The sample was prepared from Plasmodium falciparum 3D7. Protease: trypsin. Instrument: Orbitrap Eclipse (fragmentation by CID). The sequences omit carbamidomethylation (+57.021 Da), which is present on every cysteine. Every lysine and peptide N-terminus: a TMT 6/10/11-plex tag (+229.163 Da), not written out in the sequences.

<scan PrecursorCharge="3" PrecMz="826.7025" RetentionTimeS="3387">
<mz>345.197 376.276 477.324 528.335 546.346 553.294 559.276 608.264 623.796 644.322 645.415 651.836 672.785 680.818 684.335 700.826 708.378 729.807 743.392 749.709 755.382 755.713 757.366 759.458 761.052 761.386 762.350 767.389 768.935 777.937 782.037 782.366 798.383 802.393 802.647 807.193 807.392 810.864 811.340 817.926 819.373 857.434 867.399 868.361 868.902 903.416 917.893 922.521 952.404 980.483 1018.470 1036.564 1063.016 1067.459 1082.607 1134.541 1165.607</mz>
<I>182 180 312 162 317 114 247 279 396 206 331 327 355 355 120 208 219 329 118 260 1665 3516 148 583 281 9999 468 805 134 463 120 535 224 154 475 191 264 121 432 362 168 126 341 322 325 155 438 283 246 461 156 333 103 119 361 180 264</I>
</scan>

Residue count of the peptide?
Number of residues: 16.

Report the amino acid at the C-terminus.
Lysine, written K.

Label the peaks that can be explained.
y1 +K = 376.276, y2 +T = 477.324, y3 +S(+79.97) = 644.322, y4 +V = 743.392, y5 +N = 857.434, y7 +NY = 1134.541, y9^2+ +HE = 700.826, y10^2+ +L = 757.366, y15^2+ = 1067.459, b1 +D = 345.197, b3 +AH = 553.294, b4 +M = 684.335, b5 +N = 798.383, b8^2+ +S(+79.97)LH = 608.264, b9^2+ +E = 672.785, b10^2+ +N = 729.807, b11^2+ +Y = 811.340, b12^2+ +N = 868.361, b13^2+ +V = 917.893, y3-98 = 546.346, y4-98 = 645.415, y5-98 = 759.458, y6-98 = 922.521, y7-98 = 1036.564, y8-98 = 1165.607, y9-98^2+ = 651.836, y10-98^2+ = 708.378, y15-98^2+ = 1018.470, b6-98 = 867.399, b7-98 = 980.483, b8-98^2+ = 559.276, b9-98^2+ = 623.796, b10-98^2+ = 680.818, b11-98^2+ = 762.350, b12-98^2+ = 819.373, b13-98^2+ = 868.902, b14-98^2+ = 952.404

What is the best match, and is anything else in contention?
1. DAHMNS(+79.97)LHENYNVS(+79.97)TK: 0.98